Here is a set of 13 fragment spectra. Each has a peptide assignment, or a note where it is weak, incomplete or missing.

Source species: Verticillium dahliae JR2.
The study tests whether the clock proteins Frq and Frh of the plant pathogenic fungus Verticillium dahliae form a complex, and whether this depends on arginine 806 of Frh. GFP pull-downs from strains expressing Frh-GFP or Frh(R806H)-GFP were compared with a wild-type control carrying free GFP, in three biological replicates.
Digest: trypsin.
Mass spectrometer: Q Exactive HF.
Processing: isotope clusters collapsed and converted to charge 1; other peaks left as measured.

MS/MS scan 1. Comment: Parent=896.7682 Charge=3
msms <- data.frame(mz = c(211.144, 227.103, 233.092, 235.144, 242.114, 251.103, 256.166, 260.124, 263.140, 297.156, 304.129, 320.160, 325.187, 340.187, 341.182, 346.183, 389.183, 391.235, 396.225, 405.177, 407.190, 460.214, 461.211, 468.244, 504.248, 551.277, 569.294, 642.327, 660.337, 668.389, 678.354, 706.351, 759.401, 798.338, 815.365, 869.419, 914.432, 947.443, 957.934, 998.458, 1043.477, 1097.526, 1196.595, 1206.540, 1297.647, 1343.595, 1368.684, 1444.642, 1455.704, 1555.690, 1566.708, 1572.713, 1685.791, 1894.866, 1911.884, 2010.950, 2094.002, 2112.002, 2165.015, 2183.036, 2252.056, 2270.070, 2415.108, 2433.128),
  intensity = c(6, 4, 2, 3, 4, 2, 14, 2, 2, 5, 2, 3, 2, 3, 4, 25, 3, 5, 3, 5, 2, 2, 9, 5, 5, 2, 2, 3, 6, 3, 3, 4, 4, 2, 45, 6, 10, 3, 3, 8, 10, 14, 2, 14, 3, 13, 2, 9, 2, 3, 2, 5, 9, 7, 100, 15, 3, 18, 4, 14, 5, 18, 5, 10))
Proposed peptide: VGVYSATVPELQTHYEVPQEN(+0.98)GNR
Match confidence: firm, 98%
Also possible: none in contention
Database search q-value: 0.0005
Peaks accounted for: 227.103: PE internal, 233.092: YS-H2O internal, 235.144: VY-CO internal, 242.114: SAT-H2O internal, 251.103: YS internal, 256.166: b3, 260.124: SAT internal, 263.140: VY internal, 320.160: GVY internal, 325.187: VPQ internal, 340.187: PEL internal, 346.183: y3, 407.190: GVYS internal, 461.211: y4, 468.244: PELQ internal, 569.294: PELQT internal, 660.337: b7-H2O, 706.351: PELQTH internal, 759.401: b8-H2O, 798.338: y7-NH3, 815.365: y7, 914.432: y8, 947.443: y16-H2O^2, 1043.477: y9, 1206.540: y10, 1343.595: y11, 1444.642: y12, 1555.690: y13-NH3, 1572.713: y13, 1685.791: y14, 1894.866: y16-NH3, 1911.884: y16, 2010.950: y17, 2094.002: y18-H2O, 2112.002: y18, 2165.015: y19-H2O, 2183.036: y19, 2252.056: y20-H2O, 2270.070: y20, 2415.108: y21-H2O, 2433.128: y21

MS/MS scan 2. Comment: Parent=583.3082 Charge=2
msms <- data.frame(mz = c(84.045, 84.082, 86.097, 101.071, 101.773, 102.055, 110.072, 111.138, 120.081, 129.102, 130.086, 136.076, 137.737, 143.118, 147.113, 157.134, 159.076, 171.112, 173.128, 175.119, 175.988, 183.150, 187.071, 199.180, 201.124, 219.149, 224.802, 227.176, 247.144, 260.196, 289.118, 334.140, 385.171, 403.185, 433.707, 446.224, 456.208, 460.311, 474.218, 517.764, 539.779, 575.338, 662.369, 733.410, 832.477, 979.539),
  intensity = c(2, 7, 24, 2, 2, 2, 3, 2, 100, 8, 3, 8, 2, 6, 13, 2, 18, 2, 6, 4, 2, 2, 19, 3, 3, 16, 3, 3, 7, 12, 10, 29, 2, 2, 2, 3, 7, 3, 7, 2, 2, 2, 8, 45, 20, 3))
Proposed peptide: DAFVASDSLIK
Match confidence: firm, 99%
Also possible: none in contention
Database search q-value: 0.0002
Peaks accounted for: 84.082: imm K-NH3, 86.097: imm L/I, 120.081: imm F, 129.102: y1-H2O, 130.086: y1-NH3, 143.118: VA-CO internal, 147.113: y1, 159.076: a2, 171.112: VA internal, 173.128: SL-CO internal, 187.071: b2, 199.180: LI-CO internal, 201.124: SL internal, 219.149: FV-CO internal, 227.176: LI internal, 247.144: FV internal, 260.196: y2, 334.140: b3, 403.185: SDSL internal, 460.311: y4, 575.338: y5, 662.369: y6, 733.410: y7, 832.477: y8, 979.539: y9

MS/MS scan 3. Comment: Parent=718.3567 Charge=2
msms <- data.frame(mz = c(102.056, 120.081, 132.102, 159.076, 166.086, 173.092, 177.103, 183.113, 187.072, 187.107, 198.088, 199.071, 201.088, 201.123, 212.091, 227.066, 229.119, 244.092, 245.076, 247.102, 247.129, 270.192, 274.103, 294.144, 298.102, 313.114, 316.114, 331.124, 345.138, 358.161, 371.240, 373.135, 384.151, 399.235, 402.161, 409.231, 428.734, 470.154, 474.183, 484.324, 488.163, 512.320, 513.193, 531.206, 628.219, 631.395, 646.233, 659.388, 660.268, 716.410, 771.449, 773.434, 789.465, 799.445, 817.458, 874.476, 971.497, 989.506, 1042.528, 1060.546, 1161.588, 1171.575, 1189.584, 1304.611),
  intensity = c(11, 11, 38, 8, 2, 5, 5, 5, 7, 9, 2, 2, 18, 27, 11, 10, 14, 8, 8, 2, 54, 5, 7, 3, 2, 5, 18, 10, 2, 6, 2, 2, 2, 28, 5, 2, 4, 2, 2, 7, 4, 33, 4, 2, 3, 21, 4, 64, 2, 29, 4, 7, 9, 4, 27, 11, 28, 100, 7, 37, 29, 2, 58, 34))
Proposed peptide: RLELFGTGDAEDL
Match confidence: firm, 99%
Also possible: none in contention
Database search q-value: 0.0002
Peaks accounted for: 102.056: imm E, 120.081: imm F, 132.102: y1, 159.076: GT internal, 173.092: AE-CO internal, 187.072: DA internal, 201.088: AE internal, 227.066: ED-H2O internal, 229.119: y2-H2O, 244.092: GDA internal, 245.076: ED internal, 247.129: y2, 270.192: b2, 274.103: TGD internal, 298.102: DAE-H2O internal, 316.114: DAE internal, 331.124: GTGD internal, 345.138: TGDA internal, 358.161: y3-H2O, 371.240: a3, 373.135: GDAE internal, 399.235: b3, 409.231: b7^2, 428.734: b8-H2O^2, 484.324: a4, 512.320: b4, 631.395: a5, 659.388: b5, 716.410: b6, 789.465: a7, 799.445: b7-H2O, 817.458: b7, 874.476: b8, 971.497: b9-H2O, 989.506: b9, 1042.528: b10-H2O, 1060.546: b10, 1161.588: a11, 1171.575: b11-H2O, 1189.584: b11, 1304.611: b12

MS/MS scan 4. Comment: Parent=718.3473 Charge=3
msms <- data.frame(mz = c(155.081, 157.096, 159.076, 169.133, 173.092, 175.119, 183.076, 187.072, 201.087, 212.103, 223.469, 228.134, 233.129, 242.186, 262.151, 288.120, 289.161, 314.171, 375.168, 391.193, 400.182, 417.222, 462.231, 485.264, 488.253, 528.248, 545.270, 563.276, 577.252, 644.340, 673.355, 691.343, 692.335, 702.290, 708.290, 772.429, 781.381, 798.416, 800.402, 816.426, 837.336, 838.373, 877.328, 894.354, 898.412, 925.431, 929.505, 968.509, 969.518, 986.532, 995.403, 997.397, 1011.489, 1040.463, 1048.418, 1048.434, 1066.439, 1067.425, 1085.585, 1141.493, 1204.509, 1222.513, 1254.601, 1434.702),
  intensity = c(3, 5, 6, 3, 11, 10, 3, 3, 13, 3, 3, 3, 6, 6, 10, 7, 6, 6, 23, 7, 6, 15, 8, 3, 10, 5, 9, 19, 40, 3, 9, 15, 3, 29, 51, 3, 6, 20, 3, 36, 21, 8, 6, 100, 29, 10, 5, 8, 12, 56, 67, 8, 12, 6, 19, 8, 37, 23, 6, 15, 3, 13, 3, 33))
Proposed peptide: EALKPYNIGVATGEMC(+57.02)QNR selected as M+2
Match confidence: good, 90%
Also possible: none in contention
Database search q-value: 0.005
Peaks accounted for: 157.096: GV internal, 159.076: TG internal, 173.092: a2, 175.119: y1, 183.076: b2-H2O, 187.072: GE internal, 201.087: b2, 228.134: NI internal, 242.186: LK internal, 288.120: TGE internal, 289.161: y2, 314.171: b3, 375.168: PYN internal, 417.222: y3, 488.253: PYNI internal, 545.270: PYNIG internal, 577.252: y4, 644.340: PYNIGV internal, 708.290: y5, 798.416: b7-H2O, 816.426: b7, 837.336: y6, 877.328: y7-NH3, 894.354: y7, 929.505: b8, 968.509: b9-H2O, 969.518: b9-NH3, 986.532: b9, 995.403: y8, 1011.489: y18^2, 1048.434: y9-H2O, 1066.439: y9, 1085.585: b10, 1204.509: y11-H2O, 1222.513: y11

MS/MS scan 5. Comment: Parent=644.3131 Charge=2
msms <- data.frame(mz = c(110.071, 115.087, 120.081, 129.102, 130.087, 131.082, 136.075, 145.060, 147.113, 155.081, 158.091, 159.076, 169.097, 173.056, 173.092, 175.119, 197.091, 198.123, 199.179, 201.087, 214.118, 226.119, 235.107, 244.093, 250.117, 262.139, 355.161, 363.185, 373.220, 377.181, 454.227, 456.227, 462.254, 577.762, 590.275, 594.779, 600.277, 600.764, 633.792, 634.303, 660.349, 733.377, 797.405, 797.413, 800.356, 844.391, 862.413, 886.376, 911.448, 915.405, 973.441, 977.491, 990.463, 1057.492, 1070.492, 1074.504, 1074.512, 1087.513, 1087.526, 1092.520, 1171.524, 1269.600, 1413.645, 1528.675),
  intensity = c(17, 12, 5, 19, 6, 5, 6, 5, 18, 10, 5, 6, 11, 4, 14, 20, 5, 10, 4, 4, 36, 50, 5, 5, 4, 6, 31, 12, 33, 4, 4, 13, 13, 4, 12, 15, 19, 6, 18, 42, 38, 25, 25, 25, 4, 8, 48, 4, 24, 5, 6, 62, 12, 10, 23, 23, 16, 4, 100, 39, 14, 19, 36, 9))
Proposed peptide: EAPQEVGDVTDK
Match confidence: good, 90%
Also possible: none in contention
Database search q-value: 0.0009
Peaks accounted for: 129.102: y1-H2O, 130.087: y1-NH3, 147.113: y1, 173.092: a2, 201.087: b2, 262.139: y2, 355.161: PQE internal, 363.185: y3, 454.227: PQEV internal, 462.254: y4, 634.303: y6, 733.377: y7, 862.413: y8, 973.441: y9-NH3, 990.463: y9, 1070.492: y10-NH3, 1087.526: y10

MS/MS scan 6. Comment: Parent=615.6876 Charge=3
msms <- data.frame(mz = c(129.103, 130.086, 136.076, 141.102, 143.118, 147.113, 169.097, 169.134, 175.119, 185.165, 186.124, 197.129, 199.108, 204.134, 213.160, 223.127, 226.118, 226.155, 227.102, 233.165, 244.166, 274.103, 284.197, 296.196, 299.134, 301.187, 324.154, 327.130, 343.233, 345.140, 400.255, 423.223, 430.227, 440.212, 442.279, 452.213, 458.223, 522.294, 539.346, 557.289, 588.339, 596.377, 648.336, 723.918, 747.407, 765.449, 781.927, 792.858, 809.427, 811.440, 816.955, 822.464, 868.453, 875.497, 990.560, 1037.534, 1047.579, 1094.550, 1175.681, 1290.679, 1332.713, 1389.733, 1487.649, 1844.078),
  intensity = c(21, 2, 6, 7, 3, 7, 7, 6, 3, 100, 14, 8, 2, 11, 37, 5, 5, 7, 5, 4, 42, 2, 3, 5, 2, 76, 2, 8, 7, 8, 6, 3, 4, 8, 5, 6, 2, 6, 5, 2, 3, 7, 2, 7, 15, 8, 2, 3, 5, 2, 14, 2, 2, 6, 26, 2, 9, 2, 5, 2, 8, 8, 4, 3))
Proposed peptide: LVADGTIK(+57.02)PQPEPVVPK
Match confidence: fair, 75%
Also possible: none of these - speculative, 25%
Peaks accounted for: 129.103: y1-H2O, 130.086: y1-NH3, 147.113: y1, 169.134: PV-CO internal, 185.165: a2, 197.129: PV internal, 199.108: PE-CO internal, 213.160: b2, 226.118: PQ internal, 226.155: y2-H2O, 227.102: PE internal, 244.166: y2, 274.103: DGT internal, 284.197: b3, 296.196: PVV internal, 324.154: PEP internal, 343.233: y3, 345.140: ADGT internal, 400.255: TIK(+57.02) internal, 423.223: PEPV internal, 452.213: PQPE internal, 522.294: PEPVV internal, 539.346: y5, 557.289: b6, 588.339: y10^2, 648.336: PQPEPV internal, 723.918: y13^2, 765.449: y7, 816.955: y15^2, 875.497: y8-H2O, 990.560: y9, 1175.681: y10

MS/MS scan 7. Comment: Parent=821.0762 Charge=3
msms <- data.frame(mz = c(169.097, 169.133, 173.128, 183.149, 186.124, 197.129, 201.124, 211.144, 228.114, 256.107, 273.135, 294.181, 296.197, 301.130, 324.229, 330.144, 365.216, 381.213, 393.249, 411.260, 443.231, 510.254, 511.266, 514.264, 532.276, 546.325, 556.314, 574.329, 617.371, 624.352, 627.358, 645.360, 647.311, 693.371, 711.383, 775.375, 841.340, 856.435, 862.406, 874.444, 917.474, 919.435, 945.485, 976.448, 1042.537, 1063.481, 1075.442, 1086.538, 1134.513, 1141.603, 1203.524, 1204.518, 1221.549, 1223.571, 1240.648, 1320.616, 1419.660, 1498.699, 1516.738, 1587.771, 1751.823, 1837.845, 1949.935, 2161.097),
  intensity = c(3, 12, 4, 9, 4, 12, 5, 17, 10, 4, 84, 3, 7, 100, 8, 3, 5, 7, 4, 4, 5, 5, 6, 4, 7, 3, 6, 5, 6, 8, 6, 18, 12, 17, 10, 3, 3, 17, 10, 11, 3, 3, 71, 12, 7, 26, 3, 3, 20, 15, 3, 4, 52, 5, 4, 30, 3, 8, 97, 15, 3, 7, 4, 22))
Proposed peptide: HYPLISYAPVVSASNSQHESFK
Match confidence: firm, 99%
Also possible: none in contention
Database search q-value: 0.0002
Peaks accounted for: 169.097: AP internal, 169.133: PV-CO internal, 173.128: IS-CO internal, 183.149: PL-CO internal, 197.129: PV internal, 201.124: IS internal, 211.144: PL internal, 273.135: a2, 294.181: y2, 296.197: PVV internal, 301.130: b2, 324.229: PLI internal, 381.213: y3, 411.260: PLIS internal, 510.254: y4, 511.266: b4, 624.352: b5, 645.360: PLISYA internal, 647.311: y5, 693.371: b6-H2O, 711.383: b6, 775.375: y6, 856.435: b7-H2O, 862.406: y7, 874.444: b7, 919.435: y17^2, 945.485: b8, 976.448: y8, 1042.537: b9, 1063.481: y9, 1134.513: y10, 1141.603: b10, 1203.524: y11-H2O, 1204.518: y11-NH3, 1221.549: y11, 1320.616: y12, 1516.738: y14, 1587.771: y15, 1837.845: y17, 2161.097: y20

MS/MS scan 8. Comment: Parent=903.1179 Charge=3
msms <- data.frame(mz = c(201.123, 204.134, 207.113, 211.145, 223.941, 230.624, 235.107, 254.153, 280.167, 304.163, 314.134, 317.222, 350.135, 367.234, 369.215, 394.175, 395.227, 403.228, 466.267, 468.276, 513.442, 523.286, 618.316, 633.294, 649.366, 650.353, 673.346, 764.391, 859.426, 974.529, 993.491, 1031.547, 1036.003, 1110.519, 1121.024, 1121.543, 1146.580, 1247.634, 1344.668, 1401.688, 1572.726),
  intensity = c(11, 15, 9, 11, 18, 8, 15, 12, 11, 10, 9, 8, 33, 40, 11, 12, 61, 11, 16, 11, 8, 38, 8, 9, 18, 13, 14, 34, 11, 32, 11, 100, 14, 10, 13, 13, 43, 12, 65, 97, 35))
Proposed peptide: YADWSITPLSAVGPTDGPLDFVVER selected as M+2
Match confidence: firm, 99%
Also possible: none in contention
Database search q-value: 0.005
Peaks accounted for: 201.123: SI internal, 207.113: a2, 211.145: PL internal, 235.107: b2, 304.163: y2, 314.134: PTD internal, 350.135: b3, 369.215: PLSA internal, 403.228: y3, 649.366: y5, 764.391: y6, 974.529: y8, 1031.547: y9, 1146.580: y10, 1247.634: y11, 1344.668: y12, 1401.688: y13

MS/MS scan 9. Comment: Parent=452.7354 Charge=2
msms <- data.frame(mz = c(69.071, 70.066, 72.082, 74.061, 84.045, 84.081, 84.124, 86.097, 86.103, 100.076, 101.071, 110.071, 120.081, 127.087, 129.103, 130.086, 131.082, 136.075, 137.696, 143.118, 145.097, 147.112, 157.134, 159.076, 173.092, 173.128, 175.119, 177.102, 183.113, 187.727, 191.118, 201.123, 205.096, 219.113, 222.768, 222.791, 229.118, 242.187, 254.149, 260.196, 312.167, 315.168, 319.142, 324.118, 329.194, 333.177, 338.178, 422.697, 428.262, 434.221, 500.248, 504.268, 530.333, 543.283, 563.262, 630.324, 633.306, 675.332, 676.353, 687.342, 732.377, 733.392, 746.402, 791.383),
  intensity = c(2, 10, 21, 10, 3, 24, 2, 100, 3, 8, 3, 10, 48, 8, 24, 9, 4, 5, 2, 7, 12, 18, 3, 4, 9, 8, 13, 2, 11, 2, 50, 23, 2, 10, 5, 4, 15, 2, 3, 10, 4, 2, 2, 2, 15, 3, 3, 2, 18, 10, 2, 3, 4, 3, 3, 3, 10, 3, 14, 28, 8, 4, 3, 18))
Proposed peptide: IDLETGEK
Match confidence: good, 95%
Also possible: none in contention
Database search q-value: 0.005
Peaks accounted for: 74.061: imm T, 84.045: imm E-H2O, 84.081: imm K-NH3, 86.097: imm L/I, 129.103: y1-H2O, 130.086: y1-NH3, 147.112: y1, 201.123: a2, 229.118: b2, 315.168: y3-H2O, 333.177: y3, 434.221: y4, 563.262: y5, 676.353: y6, 791.383: y7

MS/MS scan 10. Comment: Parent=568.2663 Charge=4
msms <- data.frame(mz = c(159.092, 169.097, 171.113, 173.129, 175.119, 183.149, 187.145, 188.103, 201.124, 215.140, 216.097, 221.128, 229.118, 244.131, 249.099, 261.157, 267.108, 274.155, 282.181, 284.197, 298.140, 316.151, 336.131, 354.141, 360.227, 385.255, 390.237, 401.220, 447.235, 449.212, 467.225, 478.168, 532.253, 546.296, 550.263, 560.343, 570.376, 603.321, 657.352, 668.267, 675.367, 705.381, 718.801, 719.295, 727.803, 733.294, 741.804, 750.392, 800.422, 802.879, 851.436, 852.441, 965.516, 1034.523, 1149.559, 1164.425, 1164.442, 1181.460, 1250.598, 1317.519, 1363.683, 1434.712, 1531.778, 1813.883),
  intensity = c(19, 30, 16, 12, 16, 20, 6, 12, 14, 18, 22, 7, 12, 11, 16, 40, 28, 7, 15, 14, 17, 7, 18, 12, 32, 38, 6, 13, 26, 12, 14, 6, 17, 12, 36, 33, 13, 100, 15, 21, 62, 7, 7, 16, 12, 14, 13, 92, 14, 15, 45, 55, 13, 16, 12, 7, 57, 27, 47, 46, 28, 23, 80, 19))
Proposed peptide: QDHN(+0.98)GFTHQDPGFLDTVVNK
Match confidence: fair, 70%
Also possible: Q(+0.98)DHNGFTHQDPGFLDTVVNK - speculative, 5%; none of these - speculative, 25%
Peaks accounted for (best match): 216.097: a2, 244.131: y2-NH3, 261.157: y2, 298.140: DTV-H2O internal, 316.151: DTV internal, 360.227: y3, 478.168: b4-H2O, 560.343: y5, 657.352: y6-H2O, 668.267: b12^2, 675.367: y6, 733.294: b13-NH3^2, 741.804: b13^2, 1164.442: b10-NH3, 1181.460: b10, 1317.519: b12-H2O

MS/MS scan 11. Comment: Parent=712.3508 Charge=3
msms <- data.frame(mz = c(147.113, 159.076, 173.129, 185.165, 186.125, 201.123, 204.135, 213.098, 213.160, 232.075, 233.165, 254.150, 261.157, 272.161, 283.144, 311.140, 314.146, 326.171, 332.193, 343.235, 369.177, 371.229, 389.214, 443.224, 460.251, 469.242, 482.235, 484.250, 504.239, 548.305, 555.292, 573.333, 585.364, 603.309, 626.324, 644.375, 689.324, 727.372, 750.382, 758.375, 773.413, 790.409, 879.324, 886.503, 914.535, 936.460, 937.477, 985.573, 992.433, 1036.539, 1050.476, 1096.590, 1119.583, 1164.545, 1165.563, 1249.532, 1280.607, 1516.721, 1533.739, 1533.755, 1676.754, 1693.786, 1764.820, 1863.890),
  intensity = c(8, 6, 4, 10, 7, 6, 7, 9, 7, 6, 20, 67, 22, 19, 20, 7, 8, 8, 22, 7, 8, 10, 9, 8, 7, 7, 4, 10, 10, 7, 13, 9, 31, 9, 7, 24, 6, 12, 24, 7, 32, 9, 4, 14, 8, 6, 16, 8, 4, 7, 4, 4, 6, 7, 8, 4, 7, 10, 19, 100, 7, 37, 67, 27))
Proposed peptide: ASLVAC(+57.02)PGVDEQLEALQAGGK with a sodium ion in place of a proton (+21.982 Da) (unlocalised)
Match confidence: good, 90%
Also possible: none in contention
Peaks accounted for: 147.113: y1, 159.076: b2, 173.129: SL-CO internal, 185.165: LV-CO internal, 186.125: y2-H2O, 201.123: SL internal, 204.135: y2, 213.160: LV internal, 232.075: AC(+57.02) internal, 254.150: b3-H2O, 261.157: y3, 272.161: b3, 314.146: QAGG internal, 332.193: y4, 343.235: a4, 369.177: PGVD internal, 371.229: b4, 443.224: y5-NH3, 460.251: y5, 573.333: y6, 644.375: y7, 758.375: y15-H2O^2, 773.413: y8, 886.503: y9, 1280.607: y12, 1516.721: y15-NH3, 1533.755: y15, 1676.754: y16-NH3, 1693.786: y16, 1764.820: y17, 1863.890: y18

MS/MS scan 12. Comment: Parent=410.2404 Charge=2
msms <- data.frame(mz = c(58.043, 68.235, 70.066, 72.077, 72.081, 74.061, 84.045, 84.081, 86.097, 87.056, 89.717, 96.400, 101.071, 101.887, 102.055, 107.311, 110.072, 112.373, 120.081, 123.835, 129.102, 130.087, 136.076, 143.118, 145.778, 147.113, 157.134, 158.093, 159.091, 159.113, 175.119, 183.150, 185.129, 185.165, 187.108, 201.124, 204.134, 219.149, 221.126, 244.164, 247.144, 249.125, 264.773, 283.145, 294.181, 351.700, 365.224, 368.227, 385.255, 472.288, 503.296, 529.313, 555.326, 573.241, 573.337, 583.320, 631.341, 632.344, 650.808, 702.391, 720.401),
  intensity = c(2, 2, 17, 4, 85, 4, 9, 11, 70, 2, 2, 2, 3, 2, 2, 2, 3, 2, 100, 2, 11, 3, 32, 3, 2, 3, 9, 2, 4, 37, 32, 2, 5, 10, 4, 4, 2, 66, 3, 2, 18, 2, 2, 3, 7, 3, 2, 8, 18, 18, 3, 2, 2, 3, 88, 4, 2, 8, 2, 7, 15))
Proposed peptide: VFTSPIR
Match confidence: firm, 99%
Also possible: none in contention
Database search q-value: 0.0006
Peaks accounted for: 70.066: imm P, 72.081: imm V, 74.061: imm T, 86.097: imm L/I, 120.081: imm F, 158.093: y1-NH3, 175.119: y1, 219.149: a2, 221.126: FT-CO internal, 247.144: b2, 249.125: FT internal, 351.700: y6-H2O^2, 368.227: y3-NH3, 385.255: y3, 472.288: y4, 555.326: y5-H2O, 573.337: y5, 702.391: y6-H2O, 720.401: y6

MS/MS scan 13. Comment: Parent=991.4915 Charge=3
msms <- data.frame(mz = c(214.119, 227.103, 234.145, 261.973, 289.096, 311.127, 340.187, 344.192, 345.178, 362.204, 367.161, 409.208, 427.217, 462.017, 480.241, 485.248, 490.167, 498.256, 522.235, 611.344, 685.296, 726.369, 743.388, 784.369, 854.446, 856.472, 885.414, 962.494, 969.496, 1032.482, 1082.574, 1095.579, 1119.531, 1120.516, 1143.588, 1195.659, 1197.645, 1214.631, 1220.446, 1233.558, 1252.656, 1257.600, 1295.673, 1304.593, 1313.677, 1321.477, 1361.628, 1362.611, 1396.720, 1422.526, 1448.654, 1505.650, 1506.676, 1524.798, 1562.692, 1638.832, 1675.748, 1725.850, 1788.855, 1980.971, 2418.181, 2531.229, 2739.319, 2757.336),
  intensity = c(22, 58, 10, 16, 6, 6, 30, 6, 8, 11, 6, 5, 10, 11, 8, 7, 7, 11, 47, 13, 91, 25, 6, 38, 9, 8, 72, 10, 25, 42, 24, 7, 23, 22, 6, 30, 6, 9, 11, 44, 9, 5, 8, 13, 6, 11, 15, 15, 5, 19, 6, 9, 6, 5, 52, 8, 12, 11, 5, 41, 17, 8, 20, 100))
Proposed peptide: NVPEISALDKDLLGGSGANSFTVYC(+57.02)QSK selected as M+2
Match confidence: firm, 99%
Also possible: none in contention
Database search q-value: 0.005
Peaks accounted for: 214.119: b2, 227.103: PE internal, 234.145: y2, 289.096: C(+57.02)Q internal, 340.187: PEI internal, 344.192: y3-H2O, 345.178: y3-NH3, 362.204: y3, 427.217: PEIS internal, 498.256: PEISA internal, 522.235: y4, 611.344: PEISAL internal, 685.296: y5, 784.369: y6, 885.414: y7, 1032.482: y8, 1119.531: y9, 1143.588: b23^2, 1233.558: y10, 1257.600: y24-NH3^2, 1295.673: b12, 1304.593: y11, 1361.628: y12, 1448.654: y13, 1505.650: y14, 1562.692: y15, 1788.855: y17, 2418.181: y23, 2531.229: y24, 2739.319: y26-H2O, 2757.336: y26